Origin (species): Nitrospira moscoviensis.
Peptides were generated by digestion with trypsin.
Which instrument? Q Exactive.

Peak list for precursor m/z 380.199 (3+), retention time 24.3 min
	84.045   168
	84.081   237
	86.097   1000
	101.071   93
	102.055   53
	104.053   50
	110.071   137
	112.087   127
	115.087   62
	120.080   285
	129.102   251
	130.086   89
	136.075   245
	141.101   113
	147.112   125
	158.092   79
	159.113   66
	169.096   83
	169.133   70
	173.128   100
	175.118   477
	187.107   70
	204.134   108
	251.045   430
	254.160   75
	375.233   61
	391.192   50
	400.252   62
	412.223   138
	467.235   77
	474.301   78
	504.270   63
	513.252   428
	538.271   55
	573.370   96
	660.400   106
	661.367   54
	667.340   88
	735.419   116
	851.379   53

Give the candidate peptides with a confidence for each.
1. LSDRYITDR (confident, 99%)

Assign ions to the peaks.
86.097 -> imm L/I | 112.087 -> imm R-17 | 136.075 -> imm Y | 158.092 -> y1-17 | 173.128 -> a2 | 175.118 -> y1 | 391.192 -> y3 | 412.223 -> y6^2 | 504.270 -> y4 | 513.252 -> y8^2 | 667.340 -> y5

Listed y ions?
y1, y3, y4, y5, y6 and y8.

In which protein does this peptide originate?
Negative regulator of genetic competence ClpC/MecB (clpC, A0A0K2GD33), residues 374 to 382.

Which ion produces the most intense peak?
Ion imm L/I is the peak at m/z 86.097: the immonium ion of leucine or isoleucine.